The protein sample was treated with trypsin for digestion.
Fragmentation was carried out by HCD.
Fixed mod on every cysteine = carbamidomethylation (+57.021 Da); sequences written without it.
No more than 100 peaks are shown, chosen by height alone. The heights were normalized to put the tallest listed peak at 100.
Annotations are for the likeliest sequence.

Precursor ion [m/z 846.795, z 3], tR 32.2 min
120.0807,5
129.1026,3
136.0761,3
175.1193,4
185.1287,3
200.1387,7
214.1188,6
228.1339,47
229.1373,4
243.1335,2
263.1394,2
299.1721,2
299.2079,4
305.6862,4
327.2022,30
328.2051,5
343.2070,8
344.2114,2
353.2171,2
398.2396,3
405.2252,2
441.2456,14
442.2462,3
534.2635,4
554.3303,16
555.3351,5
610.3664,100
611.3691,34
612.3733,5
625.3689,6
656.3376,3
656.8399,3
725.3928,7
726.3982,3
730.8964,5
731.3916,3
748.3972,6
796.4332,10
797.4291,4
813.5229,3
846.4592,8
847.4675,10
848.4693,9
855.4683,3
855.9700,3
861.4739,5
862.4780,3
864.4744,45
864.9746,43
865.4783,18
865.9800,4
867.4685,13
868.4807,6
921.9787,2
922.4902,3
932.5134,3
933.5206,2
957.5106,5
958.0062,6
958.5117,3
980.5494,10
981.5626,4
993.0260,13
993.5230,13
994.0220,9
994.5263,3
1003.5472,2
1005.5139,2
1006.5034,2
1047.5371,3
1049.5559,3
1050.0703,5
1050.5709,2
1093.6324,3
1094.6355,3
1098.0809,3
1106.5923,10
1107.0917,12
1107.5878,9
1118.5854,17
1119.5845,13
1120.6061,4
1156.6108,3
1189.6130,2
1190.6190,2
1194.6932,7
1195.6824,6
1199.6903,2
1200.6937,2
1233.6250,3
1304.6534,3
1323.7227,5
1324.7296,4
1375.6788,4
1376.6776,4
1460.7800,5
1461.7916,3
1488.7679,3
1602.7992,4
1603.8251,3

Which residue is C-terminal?
Arginine, i.e. R.

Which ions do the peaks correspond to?
y1 175.1193, LA internal 185.1287, a2 200.1387, VN internal 214.1188, b2 228.1339, b2 iso1 229.1373, NLA internal 299.1721, a3 299.2079, y6^2 305.6862, b3 327.2022, b3 iso1 328.2051, y3 343.2070, y3 iso1 344.2114, VNLA internal 398.2396, PGLH internal 405.2252, b4 441.2456, b4 iso1 442.2462, PGLHE internal 534.2635, b5 554.3303, b5 iso1 555.3351, y6 610.3664, y6 iso1 611.3691, y6 iso2 612.3733, b6 625.3689, y7 725.3928, y7 iso1 726.3982, y14^2 730.8964, y14^2 iso1 731.3916, y8 796.4332, y17-18^2 855.4683, y17-18^2 iso1 855.9700, y17^2 864.4744, y17^2 iso1 864.9746, y17^2 iso2 865.4783, y17^2 iso3 865.9800, y9 867.4685, y18^2 921.9787, y19^2 957.5106, y19^2 iso1 958.0062, y19^2 iso2 958.5117, y10 980.5494, y20^2 993.0260, y20^2 iso1 993.5230, y20^2 iso2 994.0220, y20^2 iso3 994.5263, y21^2 1049.5559, y11 1093.6324, y11 iso1 1094.6355, y22-17^2 1098.0809, y22^2 1106.5923, y22^2 iso1 1107.0917, y22^2 iso2 1107.5878, y12 1194.6932, y13 1323.7227, y13 iso1 1324.7296, y14 1460.7800, y14 iso1 1461.7916

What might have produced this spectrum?
  (+43.01)-ALVNLAADPGLHETLLAADPGLPAR (confidence 99%)

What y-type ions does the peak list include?
y1, y3, y6, y7, y8, y9, y10, y11, y12, y13, y14, y17, y18, y19, y20, y21 and y22.